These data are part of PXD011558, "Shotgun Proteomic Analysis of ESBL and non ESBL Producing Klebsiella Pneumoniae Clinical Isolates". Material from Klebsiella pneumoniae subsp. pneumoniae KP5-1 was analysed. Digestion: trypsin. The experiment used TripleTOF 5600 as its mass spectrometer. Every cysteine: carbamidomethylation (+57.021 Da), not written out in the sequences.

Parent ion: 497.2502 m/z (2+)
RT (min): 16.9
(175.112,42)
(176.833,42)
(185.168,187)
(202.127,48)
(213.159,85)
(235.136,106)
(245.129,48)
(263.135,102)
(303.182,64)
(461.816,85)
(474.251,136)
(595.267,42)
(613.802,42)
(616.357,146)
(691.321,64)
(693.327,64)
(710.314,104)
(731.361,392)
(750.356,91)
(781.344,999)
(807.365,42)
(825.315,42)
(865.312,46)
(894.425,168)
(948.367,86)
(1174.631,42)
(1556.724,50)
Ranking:
  VIADYEQR	99%
Theoretical neutral mass: 992.4927 Da; Precursor mass error: -6.9 ppm; Share of listed intensity explained: 52%; Bond coverage: 6 of 7; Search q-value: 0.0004; Observed mass: 992.486 Da; Order not fixed by the main ion series: Y5-E6
Explained peaks: y6 = 781.344 | a2 = 185.168 | y7 = 894.425 | y5 = 710.314 | b2 = 213.159 | y2 = 303.182 | b6 = 691.321 | y1 = 175.112 | y4 = 595.267